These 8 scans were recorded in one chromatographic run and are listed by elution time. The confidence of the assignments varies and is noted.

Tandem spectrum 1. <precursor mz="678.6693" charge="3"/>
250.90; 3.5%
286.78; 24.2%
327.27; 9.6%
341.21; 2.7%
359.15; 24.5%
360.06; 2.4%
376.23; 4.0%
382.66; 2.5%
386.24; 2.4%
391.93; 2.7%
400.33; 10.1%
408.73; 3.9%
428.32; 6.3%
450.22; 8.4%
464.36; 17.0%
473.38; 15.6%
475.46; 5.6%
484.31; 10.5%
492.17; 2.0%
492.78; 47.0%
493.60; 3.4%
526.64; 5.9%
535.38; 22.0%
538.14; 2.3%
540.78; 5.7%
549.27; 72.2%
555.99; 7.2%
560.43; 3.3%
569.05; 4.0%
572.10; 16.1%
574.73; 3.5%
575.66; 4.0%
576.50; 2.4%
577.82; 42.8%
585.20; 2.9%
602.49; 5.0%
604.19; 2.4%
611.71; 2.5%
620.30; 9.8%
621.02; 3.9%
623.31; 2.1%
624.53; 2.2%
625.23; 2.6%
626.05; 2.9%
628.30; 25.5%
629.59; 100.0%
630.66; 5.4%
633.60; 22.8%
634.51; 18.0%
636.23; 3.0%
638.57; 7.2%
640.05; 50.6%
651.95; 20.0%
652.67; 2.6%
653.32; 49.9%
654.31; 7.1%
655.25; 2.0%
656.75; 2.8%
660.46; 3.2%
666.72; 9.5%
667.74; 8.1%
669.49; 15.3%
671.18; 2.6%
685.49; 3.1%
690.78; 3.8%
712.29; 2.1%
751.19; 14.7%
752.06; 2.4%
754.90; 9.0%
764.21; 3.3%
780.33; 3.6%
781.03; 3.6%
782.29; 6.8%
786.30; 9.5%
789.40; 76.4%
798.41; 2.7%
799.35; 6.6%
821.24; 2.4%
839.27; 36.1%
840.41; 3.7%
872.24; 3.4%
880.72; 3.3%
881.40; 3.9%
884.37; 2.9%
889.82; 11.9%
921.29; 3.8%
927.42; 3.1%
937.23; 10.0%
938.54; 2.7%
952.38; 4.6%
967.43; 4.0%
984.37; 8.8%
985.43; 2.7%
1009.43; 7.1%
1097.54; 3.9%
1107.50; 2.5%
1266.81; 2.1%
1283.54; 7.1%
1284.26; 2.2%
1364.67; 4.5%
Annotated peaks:
359.15 y3 +PSR
751.19 y6 +PQS(ph)
937.23 y8 +GE
1107.50 y10 +GI
386.24 b1 +(tmt)-R
572.10 b3 +AD
286.78 b3²⁺
799.35 b5 +LN
400.33 b5²⁺
927.42 b6 +Q
464.36 b6²⁺
984.37 b7 +G
492.78 b7²⁺
1097.54 b8 +I
549.27 b8²⁺
577.82 b9²⁺ +G
1283.54 b10 +E
690.78 b11²⁺ +P
754.90 b12²⁺ +Q
653.32 y6-H3PO4
327.27 y6-H3PO4²⁺
839.27 y8-H3PO4
952.38 y9-H3PO4
1009.43 y10-H3PO4
1364.67 y13-H3PO4
967.43 b7-NH3
881.40 b15-H3PO4²⁺
633.60 b10-H2O²⁺ or b10-NH3²⁺
666.72 y12-NH3²⁺ or y12-H2O²⁺
789.40 y14²⁺ or b13-H3PO4²⁺
360.06 y3 iso1
752.06 y6 iso1
840.41 y8-H3PO4 iso1
985.43 b7 iso1
Call: (tmt)-RADLNQGIGEPQS(ph)PSR
P(correct): 0.65
Other possibilities: (tmt)-RADLNQGIGEPQSPS(ph)R [0.35]
Too few site-determining ions to place the modification firmly.
Protein match: EF-hand domain-containing protein D2 (EFHD2, Q96C19)
Observed mass: 2032.986 Da

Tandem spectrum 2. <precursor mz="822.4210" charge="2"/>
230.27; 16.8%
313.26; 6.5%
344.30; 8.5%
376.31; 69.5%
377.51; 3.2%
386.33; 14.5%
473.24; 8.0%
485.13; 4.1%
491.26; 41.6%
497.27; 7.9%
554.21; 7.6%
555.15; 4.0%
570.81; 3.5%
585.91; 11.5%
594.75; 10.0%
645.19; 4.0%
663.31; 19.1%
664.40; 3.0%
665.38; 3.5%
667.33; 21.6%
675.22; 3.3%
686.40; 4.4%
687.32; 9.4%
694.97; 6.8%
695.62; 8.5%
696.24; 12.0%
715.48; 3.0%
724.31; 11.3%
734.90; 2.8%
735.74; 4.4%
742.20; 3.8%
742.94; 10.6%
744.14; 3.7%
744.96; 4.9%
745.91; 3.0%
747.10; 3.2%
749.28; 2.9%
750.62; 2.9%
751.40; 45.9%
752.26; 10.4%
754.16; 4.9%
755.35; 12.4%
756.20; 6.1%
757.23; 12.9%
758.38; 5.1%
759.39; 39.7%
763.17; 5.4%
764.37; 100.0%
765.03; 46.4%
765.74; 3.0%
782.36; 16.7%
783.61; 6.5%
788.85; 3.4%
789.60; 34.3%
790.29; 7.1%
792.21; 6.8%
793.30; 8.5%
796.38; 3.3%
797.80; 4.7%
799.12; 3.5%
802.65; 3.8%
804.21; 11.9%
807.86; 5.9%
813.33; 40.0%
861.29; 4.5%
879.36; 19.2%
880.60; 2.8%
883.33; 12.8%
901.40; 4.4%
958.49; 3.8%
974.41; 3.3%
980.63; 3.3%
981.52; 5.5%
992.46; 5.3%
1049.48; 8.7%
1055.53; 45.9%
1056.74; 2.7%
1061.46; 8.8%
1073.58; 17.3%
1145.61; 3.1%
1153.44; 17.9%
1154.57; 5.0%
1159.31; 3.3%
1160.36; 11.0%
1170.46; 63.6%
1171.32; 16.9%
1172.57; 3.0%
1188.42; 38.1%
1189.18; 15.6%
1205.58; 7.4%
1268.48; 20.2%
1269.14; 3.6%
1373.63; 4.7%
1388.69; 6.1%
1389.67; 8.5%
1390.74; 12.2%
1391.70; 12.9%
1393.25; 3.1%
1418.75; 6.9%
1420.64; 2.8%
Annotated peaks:
376.31 y1 +K(tmt)
491.26 y2 +D
663.31 y4 +GD
792.21 y5 +E
879.36 y6 +S
992.46 y7 +I
386.33 b1 +(tmt)-R
981.52 b6
1153.44 b8 +GD
1268.48 b9 +D
473.24 y2-H2O
861.29 y6-H2O
974.41 y7-H2O
1061.46 y8-H3PO4
1160.36 y9-H3PO4
554.21 b3-H3PO4
667.33 b4-H3PO4
883.33 b6-H3PO4
1055.53 b8-H3PO4
1170.46 b9-H3PO4
585.91 b9-H3PO4²⁺
813.33 parent-H2O²⁺
377.51 y1 iso1
664.40 y4 iso1
1154.57 b8 iso1
1171.32 b9-H3PO4 iso1
Call: (tmt)-RVS(ph)ISEGDDK(tmt)
P(correct): 0.95
Calculated mass: 1642.8333 Da
Share of listed intensity explained: 39%
Protein match: rRNA 2'-O-methyltransferase fibrillarin (FBL, P22087)
Observed mass: 1642.827 Da

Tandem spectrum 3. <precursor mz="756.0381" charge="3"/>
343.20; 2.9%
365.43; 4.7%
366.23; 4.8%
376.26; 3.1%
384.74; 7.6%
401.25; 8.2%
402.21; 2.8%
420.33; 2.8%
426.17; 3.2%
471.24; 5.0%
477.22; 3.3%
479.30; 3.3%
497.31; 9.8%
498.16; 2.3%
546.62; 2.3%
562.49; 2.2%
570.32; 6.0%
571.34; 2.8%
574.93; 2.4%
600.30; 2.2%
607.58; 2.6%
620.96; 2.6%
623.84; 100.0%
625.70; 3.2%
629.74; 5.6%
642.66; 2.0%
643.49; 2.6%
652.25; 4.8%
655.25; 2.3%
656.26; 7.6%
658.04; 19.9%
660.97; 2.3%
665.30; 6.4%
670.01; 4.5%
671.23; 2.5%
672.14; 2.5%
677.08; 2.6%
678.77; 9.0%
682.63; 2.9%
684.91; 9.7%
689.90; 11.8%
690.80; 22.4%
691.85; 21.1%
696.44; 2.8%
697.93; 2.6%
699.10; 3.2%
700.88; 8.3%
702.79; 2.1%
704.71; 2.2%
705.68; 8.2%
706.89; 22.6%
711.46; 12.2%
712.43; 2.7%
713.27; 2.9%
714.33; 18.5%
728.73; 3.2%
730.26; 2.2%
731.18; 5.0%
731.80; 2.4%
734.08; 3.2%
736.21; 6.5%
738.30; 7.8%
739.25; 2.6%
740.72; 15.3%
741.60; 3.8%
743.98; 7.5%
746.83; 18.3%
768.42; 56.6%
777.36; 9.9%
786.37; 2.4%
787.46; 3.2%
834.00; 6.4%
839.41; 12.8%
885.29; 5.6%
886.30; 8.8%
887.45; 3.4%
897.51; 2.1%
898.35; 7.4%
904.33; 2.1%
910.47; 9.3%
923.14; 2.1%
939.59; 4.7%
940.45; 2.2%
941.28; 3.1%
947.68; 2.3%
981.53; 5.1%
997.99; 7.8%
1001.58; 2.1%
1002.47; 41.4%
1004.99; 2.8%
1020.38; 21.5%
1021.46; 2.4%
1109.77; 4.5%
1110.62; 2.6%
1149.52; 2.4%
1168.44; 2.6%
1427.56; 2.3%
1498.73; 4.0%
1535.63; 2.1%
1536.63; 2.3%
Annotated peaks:
343.20 y3 +APR
600.30 y5 +EQ
768.42 y7 +PA
839.41 y8 +A
910.47 y9 +A
981.53 y10 +A
1149.52 y12 +PA
623.84 y13²⁺ +P
655.25 b5
1020.38 b8 +S(ph)PT
678.77 b12²⁺
1498.73 b14 +AA
366.23 b2-H2O
1002.47 b8-H2O
700.88 b14-H3PO4²⁺
740.72 b14-H2O²⁺
1021.46 b8 iso1
Call: (tmt)-GPSPSS(ph)PTPPAAAAPAEQAPR
P(correct): 0.80
Other possibilities: (tmt)-GPS(ph)PSSPTPPAAAAPAEQAPR [0.15]
Too few site-determining ions to place the modification firmly.
Protein match: Glucocorticoid-induced transcript 1 protein (GLCCI1, Q86VQ1)
Observed mass: 2265.092 Da

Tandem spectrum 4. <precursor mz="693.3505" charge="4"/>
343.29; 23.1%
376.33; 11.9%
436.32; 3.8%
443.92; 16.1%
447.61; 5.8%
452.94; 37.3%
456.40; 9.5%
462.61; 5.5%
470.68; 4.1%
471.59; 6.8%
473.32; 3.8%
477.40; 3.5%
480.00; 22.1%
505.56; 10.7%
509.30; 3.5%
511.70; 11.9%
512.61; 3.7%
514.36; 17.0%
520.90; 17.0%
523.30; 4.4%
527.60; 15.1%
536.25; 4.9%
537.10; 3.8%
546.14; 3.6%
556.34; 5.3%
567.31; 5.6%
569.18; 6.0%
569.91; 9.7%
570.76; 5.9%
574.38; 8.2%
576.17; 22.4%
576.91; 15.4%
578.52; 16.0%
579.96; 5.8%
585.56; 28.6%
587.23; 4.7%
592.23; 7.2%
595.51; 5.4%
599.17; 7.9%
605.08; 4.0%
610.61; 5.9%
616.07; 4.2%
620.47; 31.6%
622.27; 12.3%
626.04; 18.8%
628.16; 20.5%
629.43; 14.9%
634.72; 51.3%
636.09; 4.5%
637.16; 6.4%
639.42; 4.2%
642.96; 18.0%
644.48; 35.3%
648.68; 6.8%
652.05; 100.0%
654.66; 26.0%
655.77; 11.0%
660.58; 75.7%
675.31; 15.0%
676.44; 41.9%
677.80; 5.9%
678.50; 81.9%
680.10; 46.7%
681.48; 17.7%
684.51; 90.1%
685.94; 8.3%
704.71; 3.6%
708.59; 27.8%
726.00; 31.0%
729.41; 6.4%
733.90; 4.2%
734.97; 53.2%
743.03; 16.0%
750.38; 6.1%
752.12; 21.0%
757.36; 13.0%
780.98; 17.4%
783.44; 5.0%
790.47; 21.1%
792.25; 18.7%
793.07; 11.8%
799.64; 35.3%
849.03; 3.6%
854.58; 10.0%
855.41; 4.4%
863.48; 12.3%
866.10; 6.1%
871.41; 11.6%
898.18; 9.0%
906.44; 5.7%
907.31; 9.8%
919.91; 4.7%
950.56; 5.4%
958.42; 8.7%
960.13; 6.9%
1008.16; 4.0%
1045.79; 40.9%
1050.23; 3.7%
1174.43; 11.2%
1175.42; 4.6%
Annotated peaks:
376.33 y1 +K(tmt)
477.40 y2 +T
574.38 y3 +P
456.40 y5²⁺ +RT(ph)
520.90 y6²⁺ +E
585.56 y7²⁺ +E
678.50 y9²⁺ +SV
734.97 y10²⁺ +I
799.64 y11²⁺ +E
863.48 y12²⁺ +Q
907.31 y13²⁺ +S
950.56 y14²⁺ +S
343.29 b1 +(tmt)-I
757.36 b5
871.41 b6 +N
958.42 b7 +S
1045.79 b8 +S
652.05 b10²⁺ +QE
708.59 b11²⁺ +I
752.12 b12²⁺ +S
866.10 b14²⁺ +VE
685.94 y10-H3PO4²⁺
509.30 b3-H2O
642.96 b10-H2O²⁺
1050.23 b17-H3PO4²⁺
854.58 y12-H2O²⁺ or b6-NH3
Call: (tmt)-IPSTENSSQEISVEERT(ph)PTK(tmt)
P(correct): 0.75
Other possibilities: (tmt)-IPSTENSSQEISVEERTPT(ph)K(tmt) [0.20]
Too few site-determining ions to place the modification firmly.
Protein match: Msx2-interacting protein (SPEN, Q96T58)
Observed mass: 2769.373 Da

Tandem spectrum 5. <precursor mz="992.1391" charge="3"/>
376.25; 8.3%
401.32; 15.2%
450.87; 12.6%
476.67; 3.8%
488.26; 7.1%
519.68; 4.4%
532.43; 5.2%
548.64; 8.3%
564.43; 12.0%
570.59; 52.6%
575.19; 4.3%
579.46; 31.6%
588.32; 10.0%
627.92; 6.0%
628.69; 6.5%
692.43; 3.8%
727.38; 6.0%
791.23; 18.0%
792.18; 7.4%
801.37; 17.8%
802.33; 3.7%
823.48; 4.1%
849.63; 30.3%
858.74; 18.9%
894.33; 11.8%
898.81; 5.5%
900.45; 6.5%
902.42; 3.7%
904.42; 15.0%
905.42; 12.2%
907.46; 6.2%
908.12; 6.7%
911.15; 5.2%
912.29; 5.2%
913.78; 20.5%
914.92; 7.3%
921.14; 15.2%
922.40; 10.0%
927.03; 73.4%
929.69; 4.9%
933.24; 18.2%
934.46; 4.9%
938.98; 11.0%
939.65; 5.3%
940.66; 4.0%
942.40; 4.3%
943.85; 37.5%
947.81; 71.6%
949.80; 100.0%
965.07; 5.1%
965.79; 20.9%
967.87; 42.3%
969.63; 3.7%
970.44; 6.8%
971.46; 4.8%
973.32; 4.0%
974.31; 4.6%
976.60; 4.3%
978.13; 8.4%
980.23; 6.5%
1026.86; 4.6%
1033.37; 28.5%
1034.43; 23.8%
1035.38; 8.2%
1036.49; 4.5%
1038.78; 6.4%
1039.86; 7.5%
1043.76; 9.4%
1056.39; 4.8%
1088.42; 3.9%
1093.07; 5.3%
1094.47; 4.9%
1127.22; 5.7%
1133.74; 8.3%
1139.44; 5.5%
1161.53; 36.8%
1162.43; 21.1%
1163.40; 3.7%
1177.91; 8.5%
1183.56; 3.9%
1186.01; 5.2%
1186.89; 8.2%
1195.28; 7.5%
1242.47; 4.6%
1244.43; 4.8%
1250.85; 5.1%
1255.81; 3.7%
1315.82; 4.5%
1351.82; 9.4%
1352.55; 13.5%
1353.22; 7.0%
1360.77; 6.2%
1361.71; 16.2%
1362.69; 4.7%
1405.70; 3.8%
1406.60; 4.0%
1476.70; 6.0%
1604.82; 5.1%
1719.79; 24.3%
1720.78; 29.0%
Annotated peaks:
376.25 y1 +K(tmt)
532.43 y2 +R
801.37 y5 +GPD
401.32 y5²⁺
900.45 y6 +V
450.87 y6²⁺
907.46 y14²⁺
488.26 b2 +(tmt)-EE
575.19 b3 +S
791.23 b5 +SE
904.42 b6 +L
1033.37 b7 +E
1161.53 b8 +Q
1405.70 b10 +PF
1476.70 b11 +A
1604.82 b12 +Q
1719.79 b13 +D
727.38 y4-NH3
969.63 y7-H3PO4
579.46 y9-H3PO4²⁺
1352.55 y10-H2O
922.40 y15-H3PO4²⁺
1043.76 y17-H3PO4²⁺
1195.28 y20-H3PO4²⁺
858.74 y13²⁺ or y14-H3PO4²⁺
792.18 b5 iso1
802.33 y5 iso1
1034.43 b7 iso1
1162.43 b8 iso1
1406.60 b10 iso1
1720.78 b13 iso1
Call: (tmt)-EESSELEQPFAQDTSS(ph)VGPDRK(tmt)
P(correct): 0.50
Other possibilities: (tmt)-EESSELEQPFAQDTS(ph)SVGPDRK(tmt) [0.35]; (tmt)-EESSELEQPFAQDT(ph)SSVGPDRK(tmt) [0.10]
Too few site-determining ions to place the modification firmly.
Observed mass: 2973.395 Da

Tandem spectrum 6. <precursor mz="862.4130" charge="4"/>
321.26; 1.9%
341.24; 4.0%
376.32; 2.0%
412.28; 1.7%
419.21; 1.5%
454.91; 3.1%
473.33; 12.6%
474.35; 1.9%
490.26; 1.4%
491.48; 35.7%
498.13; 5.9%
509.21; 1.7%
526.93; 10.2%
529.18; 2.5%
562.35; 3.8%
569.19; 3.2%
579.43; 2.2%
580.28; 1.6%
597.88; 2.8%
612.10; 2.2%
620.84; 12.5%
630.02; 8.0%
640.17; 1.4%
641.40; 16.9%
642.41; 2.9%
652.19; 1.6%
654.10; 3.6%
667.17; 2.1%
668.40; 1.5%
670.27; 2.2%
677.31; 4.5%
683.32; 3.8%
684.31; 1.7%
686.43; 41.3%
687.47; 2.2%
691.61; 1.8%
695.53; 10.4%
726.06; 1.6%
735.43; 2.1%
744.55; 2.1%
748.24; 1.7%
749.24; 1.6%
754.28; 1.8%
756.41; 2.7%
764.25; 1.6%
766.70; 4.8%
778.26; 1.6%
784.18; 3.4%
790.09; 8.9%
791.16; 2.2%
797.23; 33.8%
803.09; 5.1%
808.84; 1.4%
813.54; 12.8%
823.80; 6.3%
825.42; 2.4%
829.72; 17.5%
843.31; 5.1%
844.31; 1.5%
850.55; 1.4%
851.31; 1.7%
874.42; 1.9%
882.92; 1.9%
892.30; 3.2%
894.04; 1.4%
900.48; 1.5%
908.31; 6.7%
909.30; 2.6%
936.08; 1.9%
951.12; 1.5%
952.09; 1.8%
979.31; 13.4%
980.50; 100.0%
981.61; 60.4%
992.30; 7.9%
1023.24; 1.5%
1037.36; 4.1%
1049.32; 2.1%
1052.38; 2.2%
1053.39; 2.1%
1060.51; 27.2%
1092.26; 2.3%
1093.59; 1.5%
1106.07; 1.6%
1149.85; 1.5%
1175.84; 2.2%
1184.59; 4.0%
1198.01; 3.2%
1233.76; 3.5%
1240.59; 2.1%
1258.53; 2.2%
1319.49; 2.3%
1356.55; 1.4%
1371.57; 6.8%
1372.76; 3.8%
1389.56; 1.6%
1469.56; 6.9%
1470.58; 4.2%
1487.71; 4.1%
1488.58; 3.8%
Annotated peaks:
376.32 y1 +K(tmt)
473.33 y2 +P
641.40 y4 +PA
756.41 y5 +D
491.48 y7²⁺ +PQ
526.93 y8²⁺ +A
562.35 y9²⁺ +A
597.88 y10²⁺ +A
980.50 y18²⁺
1037.36 y19²⁺ +L
667.17 b6
1198.01 b24²⁺
498.13 b5-H3PO4
569.19 b6-H3PO4
670.27 b7-H3PO4
1469.56 b14-H2O
843.31 b17-H3PO4²⁺
1184.59 b25-H3PO4²⁺
695.53 b14-H3PO4²⁺ or b21-H3PO4³⁺
474.35 y2 iso1
642.41 y4 iso1
1470.58 b14-H2O iso1
Call: (ac)-S(ph)EAGEATTTTTTTLPQAPTEAAAAAPQDPAPK(tmt)
P(correct): 0.90
Calculated mass: 3445.6341 Da
Share of listed intensity explained: 37%
Protein match: Y-box-binding protein 3 (YBX3, P16989)
Observed mass: 3445.623 Da

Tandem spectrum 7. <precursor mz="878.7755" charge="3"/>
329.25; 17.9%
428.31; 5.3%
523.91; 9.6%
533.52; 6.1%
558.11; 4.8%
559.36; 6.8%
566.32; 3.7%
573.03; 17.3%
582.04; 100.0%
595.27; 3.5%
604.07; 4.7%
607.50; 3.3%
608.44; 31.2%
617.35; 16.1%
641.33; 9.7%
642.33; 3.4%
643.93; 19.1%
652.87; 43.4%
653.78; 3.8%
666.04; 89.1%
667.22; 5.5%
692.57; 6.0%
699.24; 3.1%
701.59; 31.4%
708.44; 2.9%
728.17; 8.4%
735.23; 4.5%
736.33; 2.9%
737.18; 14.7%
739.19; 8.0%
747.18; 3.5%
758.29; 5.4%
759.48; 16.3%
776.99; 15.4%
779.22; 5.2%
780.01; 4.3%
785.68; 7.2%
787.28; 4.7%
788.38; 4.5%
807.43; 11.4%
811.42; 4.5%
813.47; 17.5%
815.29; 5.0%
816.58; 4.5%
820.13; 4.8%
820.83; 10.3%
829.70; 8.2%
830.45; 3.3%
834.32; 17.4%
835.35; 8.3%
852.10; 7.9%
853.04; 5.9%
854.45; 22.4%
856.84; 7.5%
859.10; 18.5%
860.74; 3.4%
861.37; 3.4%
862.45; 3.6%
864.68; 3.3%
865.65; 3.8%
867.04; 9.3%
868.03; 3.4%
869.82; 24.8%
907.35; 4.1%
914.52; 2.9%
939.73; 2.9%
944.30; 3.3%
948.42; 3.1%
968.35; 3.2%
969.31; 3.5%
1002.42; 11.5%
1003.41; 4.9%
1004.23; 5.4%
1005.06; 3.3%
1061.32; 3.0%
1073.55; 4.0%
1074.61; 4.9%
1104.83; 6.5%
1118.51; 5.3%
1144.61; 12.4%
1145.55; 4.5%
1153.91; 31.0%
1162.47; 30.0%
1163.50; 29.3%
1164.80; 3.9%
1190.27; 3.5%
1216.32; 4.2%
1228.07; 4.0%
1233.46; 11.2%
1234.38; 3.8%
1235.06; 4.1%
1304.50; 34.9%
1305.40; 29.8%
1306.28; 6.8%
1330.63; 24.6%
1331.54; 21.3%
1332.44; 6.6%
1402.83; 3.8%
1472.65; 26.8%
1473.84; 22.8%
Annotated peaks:
329.25 y3 +PGR
428.31 y4 +V
758.29 y7 +SQD
968.35 y9 +PL
1330.63 y13
666.04 y13²⁺
948.42 y20²⁺
739.19 b5
1061.32 b9
1233.46 b11 +TA
1304.50 b12 +A
652.87 b12²⁺
834.32 b16²⁺
1153.91 b22²⁺
854.45 y8-NH3
641.33 b5-H3PO4
643.93 b12-H2O²⁺
582.04 y11²⁺ or b10²⁺
617.35 y12²⁺ or b11²⁺
701.59 y14²⁺ or b13²⁺
737.18 y15²⁺ or b14²⁺
1144.61 b22-H2O²⁺ or y11-H2O
1162.47 b10 or y11
1472.65 b14 or y15
642.33 b5-H3PO4 iso1
1234.38 b11 iso1
1305.40 b12 iso1
1331.54 y13 iso1
Call: (tmt)-GDGVT(ph)PPAGTAAPAPPPLSQDVPGR
P(correct): 0.98
Calculated mass: 2633.3053 Da
Share of listed intensity explained: 55%
Protein match: Histone-lysine N-methyltransferase EHMT2 (EHMT2, Q96KQ7)
Observed mass: 2633.305 Da

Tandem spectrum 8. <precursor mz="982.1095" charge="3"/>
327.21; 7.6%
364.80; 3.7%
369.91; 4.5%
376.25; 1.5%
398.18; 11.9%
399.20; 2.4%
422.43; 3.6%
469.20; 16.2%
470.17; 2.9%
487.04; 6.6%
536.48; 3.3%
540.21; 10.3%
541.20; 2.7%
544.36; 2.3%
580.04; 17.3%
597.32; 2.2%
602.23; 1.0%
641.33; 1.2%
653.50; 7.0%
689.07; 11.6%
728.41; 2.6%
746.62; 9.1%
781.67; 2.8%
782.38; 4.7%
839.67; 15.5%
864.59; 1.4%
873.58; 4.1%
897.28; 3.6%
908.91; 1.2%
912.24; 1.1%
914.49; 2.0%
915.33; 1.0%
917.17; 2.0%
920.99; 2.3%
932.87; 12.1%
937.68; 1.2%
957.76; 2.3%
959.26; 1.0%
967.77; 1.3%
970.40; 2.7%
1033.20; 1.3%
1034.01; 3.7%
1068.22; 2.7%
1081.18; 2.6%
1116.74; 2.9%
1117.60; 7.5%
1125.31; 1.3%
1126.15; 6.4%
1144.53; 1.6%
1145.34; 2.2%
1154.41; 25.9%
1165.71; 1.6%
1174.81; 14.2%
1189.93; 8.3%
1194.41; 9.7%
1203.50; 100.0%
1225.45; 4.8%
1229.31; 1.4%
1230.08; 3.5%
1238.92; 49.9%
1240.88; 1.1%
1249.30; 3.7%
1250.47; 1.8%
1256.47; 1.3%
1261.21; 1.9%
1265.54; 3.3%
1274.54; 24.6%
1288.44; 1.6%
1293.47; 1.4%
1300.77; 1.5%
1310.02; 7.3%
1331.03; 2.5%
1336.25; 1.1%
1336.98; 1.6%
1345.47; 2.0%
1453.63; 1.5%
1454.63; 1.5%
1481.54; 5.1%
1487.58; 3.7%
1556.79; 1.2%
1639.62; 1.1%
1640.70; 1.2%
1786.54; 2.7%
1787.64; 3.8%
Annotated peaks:
728.41 y4
364.80 y4²⁺
422.43 y5²⁺ +D
487.04 y6²⁺ +E
536.48 y7²⁺ +V
580.04 y8²⁺ +S
653.50 y9²⁺ +F
689.07 y10²⁺ +A
746.62 y11²⁺ +D
839.67 y13²⁺ +DA
932.87 y14²⁺ +W
1174.81 y18²⁺
1203.50 y19²⁺ +G
1238.92 y20²⁺ +A
1274.54 y21²⁺ +A
873.58 y22³⁺ +A
920.99 y24³⁺ +AA
327.21 b4
398.18 b5 +A
469.20 b6 +A
540.21 b7 +A
597.32 b8 +G
914.49 b11 +DSD
1081.18 b12 +S(ph)
1786.54 b18
1068.22 y17-H3PO4²⁺
1154.41 y19-H3PO4²⁺
1189.93 y20-H3PO4²⁺
1194.41 y19-H2O²⁺ or y19-NH3²⁺
399.20 b5 iso1
470.17 b6 iso1
541.20 b7 iso1
915.33 b11 iso1
Call: (ac)-AAAAAAAGDSDS(ph)WDADAFSVEDPVRK(tmt)
P(correct): 0.75
Other possibilities: (ac)-AAAAAAAGDS(ph)DSWDADAFSVEDPVRK(tmt) [0.20]
Too few site-determining ions to place the modification firmly.
Protein match: Eukaryotic translation initiation factor 3 subunit J (EIF3J, O75822)
Observed mass: 2943.307 Da

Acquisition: The biological material was derived from Homo sapiens. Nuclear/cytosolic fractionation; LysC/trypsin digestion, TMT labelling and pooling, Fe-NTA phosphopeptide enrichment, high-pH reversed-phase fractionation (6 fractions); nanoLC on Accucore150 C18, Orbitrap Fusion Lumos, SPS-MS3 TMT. Experimental condition: strain: HEK293T; material: cells; extract: phosphopeptide enrichment (Fe-NTA); fraction: 4. The enzyme used for digestion was trypsin. Setup: Orbitrap Fusion Lumos, CID. Fragment tolerance: 0.5 m/z.